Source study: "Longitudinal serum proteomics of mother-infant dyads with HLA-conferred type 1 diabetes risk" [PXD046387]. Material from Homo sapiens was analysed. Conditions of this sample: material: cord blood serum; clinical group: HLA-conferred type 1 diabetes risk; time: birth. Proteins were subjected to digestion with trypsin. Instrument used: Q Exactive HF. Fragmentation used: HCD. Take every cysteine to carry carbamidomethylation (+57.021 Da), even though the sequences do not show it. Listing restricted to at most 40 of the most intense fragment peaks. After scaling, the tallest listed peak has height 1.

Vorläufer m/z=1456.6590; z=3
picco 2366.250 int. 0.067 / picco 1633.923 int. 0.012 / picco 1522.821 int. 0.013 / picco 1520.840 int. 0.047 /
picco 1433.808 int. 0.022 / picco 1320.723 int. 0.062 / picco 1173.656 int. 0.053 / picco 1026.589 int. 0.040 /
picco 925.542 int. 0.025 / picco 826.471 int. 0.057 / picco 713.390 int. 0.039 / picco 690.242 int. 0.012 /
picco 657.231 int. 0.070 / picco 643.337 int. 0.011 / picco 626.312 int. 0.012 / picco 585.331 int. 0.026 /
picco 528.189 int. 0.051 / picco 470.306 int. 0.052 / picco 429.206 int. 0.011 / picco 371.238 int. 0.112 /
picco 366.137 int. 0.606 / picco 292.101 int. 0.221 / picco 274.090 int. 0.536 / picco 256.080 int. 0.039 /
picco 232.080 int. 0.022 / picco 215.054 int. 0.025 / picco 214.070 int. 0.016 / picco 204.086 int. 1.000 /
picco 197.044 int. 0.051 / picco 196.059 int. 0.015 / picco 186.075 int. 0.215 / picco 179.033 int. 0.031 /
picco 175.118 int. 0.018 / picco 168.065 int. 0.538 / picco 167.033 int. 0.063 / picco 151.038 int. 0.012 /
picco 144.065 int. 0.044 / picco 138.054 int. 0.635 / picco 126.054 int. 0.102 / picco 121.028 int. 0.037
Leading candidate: unknown
Precursor neutral mass: 4366.955 Da